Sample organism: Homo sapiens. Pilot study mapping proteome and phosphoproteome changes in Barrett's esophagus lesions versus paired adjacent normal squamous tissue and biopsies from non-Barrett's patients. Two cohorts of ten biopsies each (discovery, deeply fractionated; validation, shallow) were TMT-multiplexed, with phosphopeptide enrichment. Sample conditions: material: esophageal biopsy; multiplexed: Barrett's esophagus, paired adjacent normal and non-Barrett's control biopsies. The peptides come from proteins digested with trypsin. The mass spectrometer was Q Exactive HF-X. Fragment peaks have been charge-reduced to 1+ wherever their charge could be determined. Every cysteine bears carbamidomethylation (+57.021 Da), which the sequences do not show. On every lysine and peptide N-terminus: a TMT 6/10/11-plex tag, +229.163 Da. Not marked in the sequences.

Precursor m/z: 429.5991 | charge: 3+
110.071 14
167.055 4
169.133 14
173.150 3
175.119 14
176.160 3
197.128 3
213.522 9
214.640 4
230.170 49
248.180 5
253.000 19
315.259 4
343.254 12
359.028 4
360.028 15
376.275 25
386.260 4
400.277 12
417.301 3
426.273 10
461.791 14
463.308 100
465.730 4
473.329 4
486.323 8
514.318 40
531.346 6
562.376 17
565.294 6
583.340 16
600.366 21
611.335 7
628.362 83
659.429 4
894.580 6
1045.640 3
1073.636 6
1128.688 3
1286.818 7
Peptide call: LGNNPVSK
Reliability: 0.99
PTMs: only the fixed ones
Elemental formula: C51[13C]8H101N13[15N]2O16
Theoretical neutral mass: 1285.7760 Da
Share of listed intensity explained: 68%
From protein: Apolipoprotein B-100 (APOB, P04114)
Location: 1443-1450
Precursor neutral mass: 1285.775 Da
Annotation: {"376.275": "y1", "463.308": "y2", "562.376": "y3", "659.429": "y4", "343.254": "b1", "400.277": "b2", "514.318": "b3", "628.362": "b4", "611.335": "b4-NH3", "315.259": "a1", "486.323": "a3", "600.366": "a4", "169.133": "internal-PV-CO", "197.128": "internal-PV", "230.170": "intact tag"}